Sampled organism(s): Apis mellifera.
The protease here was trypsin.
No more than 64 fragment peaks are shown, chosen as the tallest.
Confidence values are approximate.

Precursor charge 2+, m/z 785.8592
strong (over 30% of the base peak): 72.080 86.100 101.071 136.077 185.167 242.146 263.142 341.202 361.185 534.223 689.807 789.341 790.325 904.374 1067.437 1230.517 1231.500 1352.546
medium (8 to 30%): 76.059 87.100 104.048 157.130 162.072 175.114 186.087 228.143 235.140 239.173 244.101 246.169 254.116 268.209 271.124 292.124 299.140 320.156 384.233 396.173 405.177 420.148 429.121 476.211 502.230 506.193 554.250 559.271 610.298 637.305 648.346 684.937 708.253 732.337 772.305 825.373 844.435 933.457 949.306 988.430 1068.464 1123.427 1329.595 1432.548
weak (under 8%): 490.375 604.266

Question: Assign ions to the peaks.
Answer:
72.080 Imm-V
101.071 a2
136.077 Imm-Y
175.114 y1
228.143 y2-H2O
242.146 b3
361.185 y3
476.211 y4
534.223 y9++
604.266 y5
732.337 y6
772.305 y7-NH3
789.341 y7
904.374 y8
1067.437 y9
1230.517 y10
1231.500 y10 13C
1329.595 y11

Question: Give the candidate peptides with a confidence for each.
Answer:
  GAIVYYDGQQDDAR, 99%